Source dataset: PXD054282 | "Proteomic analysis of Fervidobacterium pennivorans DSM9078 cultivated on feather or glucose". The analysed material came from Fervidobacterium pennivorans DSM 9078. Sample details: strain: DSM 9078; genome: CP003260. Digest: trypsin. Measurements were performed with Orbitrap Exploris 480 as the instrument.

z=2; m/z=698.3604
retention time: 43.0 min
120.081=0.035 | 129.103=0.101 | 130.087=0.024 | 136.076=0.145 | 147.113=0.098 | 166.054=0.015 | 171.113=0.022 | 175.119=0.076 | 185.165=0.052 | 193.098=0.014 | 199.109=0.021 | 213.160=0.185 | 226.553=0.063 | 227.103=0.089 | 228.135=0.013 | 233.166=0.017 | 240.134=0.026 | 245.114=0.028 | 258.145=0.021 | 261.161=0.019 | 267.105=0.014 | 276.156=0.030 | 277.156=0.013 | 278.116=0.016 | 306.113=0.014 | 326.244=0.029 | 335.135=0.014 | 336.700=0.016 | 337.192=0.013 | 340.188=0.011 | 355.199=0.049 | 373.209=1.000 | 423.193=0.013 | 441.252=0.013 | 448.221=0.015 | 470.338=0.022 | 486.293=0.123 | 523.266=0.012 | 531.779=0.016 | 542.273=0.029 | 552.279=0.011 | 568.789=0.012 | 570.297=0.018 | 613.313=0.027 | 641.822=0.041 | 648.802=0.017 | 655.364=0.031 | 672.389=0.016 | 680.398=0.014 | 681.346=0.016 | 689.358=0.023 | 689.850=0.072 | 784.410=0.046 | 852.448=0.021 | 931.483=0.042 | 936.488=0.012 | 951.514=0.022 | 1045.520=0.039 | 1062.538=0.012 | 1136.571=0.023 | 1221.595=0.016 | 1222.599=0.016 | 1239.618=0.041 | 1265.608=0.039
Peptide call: IGYNFEINNRR
Certainty: very strong, 99%
Modifications: none
Elemental formula: C61H94N20O18
Monoisotopic mass: 1394.7055 Da
Precursor mass error: +0.5 ppm
Share of listed intensity explained: 25%
Bond coverage: 6 of 10
From protein: Uncharacterized protein (Ferpe_0376, H9UAH3)
Taxon: Fervidobacterium pennivorans
Order not fixed by the main ion series: F5-E6, I7-R10
Fragment assignments: {"120.081": "Imm-F", "136.076": "Imm-Y", "171.113": "b(2)", "175.119": "y(1)", "335.135": "internal GYN", "336.700": "y(5)²⁺", "448.221": "b(4)", "523.266": "y(8)-NH3²⁺", "531.779": "y(8)²⁺", "542.273": "y(4)-NH3", "613.313": "y(9)²⁺", "641.822": "y(10)²⁺", "655.364": "y(5)-NH3", "672.389": "y(5)", "689.358": "parent-H2O²⁺", "689.850": "parent-NH3²⁺", "784.410": "y(6)-NH3", "931.483": "y(7)-NH3", "1045.520": "y(8)-NH3", "1062.538": "y(8)", "1221.595": "b(10)", "1222.599": "b(10) iso1", "1265.608": "y(10)-NH3"}